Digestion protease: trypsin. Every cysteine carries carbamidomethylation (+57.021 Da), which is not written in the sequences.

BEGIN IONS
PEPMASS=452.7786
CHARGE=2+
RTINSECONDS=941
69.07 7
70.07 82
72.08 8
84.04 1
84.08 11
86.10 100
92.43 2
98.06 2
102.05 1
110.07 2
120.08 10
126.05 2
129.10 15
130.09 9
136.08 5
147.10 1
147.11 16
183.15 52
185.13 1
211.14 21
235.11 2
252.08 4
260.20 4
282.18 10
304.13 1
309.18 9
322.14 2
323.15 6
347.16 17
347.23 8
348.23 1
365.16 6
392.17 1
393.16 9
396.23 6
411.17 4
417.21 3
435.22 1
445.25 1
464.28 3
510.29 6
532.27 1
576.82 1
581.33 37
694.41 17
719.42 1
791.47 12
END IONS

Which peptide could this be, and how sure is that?
- IPIAYSLK: secure, 99%

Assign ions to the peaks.
86.10 is L/I immonium; 70.07 is P immonium; 183.15 is a(2); 581.33 is y(5); 211.14 is b(2); 694.41 is y(6); 147.11 is y(1); 129.10 is y(1)-H2O; 791.47 is y(7); 84.08 is K-NH3 immonium; 282.18 is internal PIA; 130.09 is y(1)-NH3; 347.23 is y(3); 396.23 is y(7)²⁺; 510.29 is y(4); 136.08 is Y immonium; 260.20 is y(2); 322.14 is internal AYS; 235.11 is internal AY; 304.13 is internal AYS-H2O; 185.13 is internal IA; 532.27 is internal PIAYS; 435.22 is internal IAYS

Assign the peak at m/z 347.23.
m/z 347.23: y(3), the last 3 residues (SLK), charge 1+.

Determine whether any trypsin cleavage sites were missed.
No, none.